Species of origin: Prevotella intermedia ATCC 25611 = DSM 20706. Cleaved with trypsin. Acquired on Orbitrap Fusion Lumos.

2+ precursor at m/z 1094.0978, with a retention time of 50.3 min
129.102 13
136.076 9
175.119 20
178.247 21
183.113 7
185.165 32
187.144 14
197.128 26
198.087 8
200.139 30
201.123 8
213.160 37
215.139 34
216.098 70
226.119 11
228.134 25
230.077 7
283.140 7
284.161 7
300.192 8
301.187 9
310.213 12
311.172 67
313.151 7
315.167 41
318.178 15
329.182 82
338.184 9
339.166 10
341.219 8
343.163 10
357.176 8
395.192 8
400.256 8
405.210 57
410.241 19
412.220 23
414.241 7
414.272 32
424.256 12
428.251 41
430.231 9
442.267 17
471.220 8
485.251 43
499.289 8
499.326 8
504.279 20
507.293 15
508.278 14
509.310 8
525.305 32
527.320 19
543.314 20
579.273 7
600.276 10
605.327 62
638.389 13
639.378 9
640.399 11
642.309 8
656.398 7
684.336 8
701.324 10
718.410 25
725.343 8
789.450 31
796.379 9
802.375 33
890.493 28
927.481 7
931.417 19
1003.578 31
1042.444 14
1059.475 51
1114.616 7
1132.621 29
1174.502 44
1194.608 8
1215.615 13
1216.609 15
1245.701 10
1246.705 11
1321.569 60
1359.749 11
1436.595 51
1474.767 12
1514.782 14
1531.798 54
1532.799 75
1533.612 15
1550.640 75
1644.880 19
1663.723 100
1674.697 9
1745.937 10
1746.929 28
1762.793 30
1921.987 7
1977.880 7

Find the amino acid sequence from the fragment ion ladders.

Precursor at m/z 1094.0978 and 2+, hence neutral mass 2186.181 Da.

y-ion series, C-terminus onward, starting at 19.018 (water plus a proton):
y(n) 318.178: +299.160 = a gap that may be L/I + W (this step gives no order)
y(n) 405.210: +87.032 = S
y(n) 504.279: +99.069 = V
y(n) 605.327: +101.048 = T
y(n) 718.410: +113.083 = L/I
y(n) 789.450: +71.040 = A
y(n) 890.493: +101.043 = T
y(n) 1003.578: +113.085 = L/I
y(n) 1132.621: +129.043 = E
y(n) 1245.701: +113.080 = L/I
y(n) 1359.749: +114.048 = N
y(n) 1474.767: +115.018 = D
y(n) 1531.798: +57.031 = G
y(n) 1644.880: +113.082 = L/I
y(n) 1745.937: +101.057 = T
Delta (MH+ - last y): 441.25 = a gap (residues unknown)

b series, N-terminal residue first, counted from a proton (1.007):
b2 215.139: +214.132 = a gap that may be L/I + T (this step gives no order)
b3 329.182: +114.043 = N
b4 442.267: +113.085 = L/I
b5 543.314: +101.047 = T
b6 656.398: +113.084 = L/I

Together the steps give {214.132}NLTLGDNLELTALTVS{299.160}, with each open stretch written as its mass. L = Leu or Ile.

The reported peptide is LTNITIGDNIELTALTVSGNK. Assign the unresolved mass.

The gap of 214.132 is LT, calculated 214.132.
The gap of 299.160 is GNK, calculated 299.159.
Total: 2186.179 Da calculated, 2186.181 Da from the precursor.

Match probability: 99%
Interpreted peaks:
  129.102 y1-H2O
  187.144 a2
  197.128 b2-H2O
  215.139 b2
  301.187 a3
  311.172 b3-H2O
  318.178 y3
  329.182 b3
  339.166 internal NIE-H2O
  343.163 internal DNI
  357.176 internal NIE
  405.210 y4
  414.272 a4
  424.256 b4-H2O
  430.231 internal TNIT
  442.267 b4
  504.279 y5
  525.305 b5-H2O
  543.314 b5
  605.327 y6
  638.389 b6-H2O
  639.378 b6-NH3
  656.398 b6
  718.410 y7
  789.450 y8
  890.493 y9
  1003.578 y10
  1114.616 y11-H2O
  1132.621 y11
  1245.701 y12
  1246.705 y12 isotope
  1359.749 y13
  1474.767 y14
  1514.782 y15-NH3
  1531.798 y15
  1532.799 y15 isotope
  1644.880 y16
  1745.937 y17